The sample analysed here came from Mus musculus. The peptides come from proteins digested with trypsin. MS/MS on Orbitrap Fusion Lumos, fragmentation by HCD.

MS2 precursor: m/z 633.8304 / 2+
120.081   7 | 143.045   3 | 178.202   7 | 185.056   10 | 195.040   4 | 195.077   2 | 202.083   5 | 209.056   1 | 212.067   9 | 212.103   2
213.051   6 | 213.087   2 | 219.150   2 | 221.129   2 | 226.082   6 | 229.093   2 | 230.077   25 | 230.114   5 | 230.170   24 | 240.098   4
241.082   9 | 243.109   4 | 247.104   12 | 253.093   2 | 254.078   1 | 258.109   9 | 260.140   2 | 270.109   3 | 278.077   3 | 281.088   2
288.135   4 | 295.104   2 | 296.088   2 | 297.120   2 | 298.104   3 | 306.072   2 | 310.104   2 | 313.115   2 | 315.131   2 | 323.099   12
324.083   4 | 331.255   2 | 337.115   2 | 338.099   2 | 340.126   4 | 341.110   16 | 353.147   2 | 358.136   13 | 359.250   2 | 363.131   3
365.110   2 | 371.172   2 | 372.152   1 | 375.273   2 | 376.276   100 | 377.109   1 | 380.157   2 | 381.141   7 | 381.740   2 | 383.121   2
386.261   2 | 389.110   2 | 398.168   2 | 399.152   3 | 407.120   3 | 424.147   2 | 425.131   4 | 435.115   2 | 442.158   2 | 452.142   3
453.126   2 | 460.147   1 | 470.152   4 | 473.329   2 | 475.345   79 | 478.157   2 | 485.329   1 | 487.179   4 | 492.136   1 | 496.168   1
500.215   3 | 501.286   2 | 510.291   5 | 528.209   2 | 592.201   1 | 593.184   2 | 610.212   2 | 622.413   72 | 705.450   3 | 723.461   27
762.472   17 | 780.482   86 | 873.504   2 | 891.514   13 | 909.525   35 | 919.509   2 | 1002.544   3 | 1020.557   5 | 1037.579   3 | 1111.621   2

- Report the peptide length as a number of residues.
  It has 9 residues.

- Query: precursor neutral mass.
  That works out to 1265.646 Da: (m/z − 1.00728) × 2.

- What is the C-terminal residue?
  Residue: lysine (K).

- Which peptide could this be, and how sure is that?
  DNQEGTFVK(+229.16)
Match confidence: secure
Lower-ranked matches: none found

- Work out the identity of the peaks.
  - 376.276: y1
- 475.345: y2
- 622.413: y3
- 723.461: y4
- 780.482: y5
- 909.525: y6
- 1037.579: y7
- 230.077: b2
- 358.136: b3
- 487.179: b4
- 359.250: y1-17
- 705.450: y4-18
- 762.472: y5-18
- 381.740: y5-18^2+
- 891.514: y6-18
- 1020.557: y7-17
- 510.291: y7-18^2+
- 212.067: b2-18
- 213.051: b2-17
- 340.126: b3-18
- 341.110: b3-17
- 470.152: b4-17
- 202.083: a2
- 230.114: internal QE-28
- 240.098: internal QE-18
- 243.109: internal NQ
- 258.109: internal QE
- 297.120: internal QEG-18
- 315.131: internal QEG
- 372.152: internal NQE
- 120.081: F immonium
- 230.170: intact tag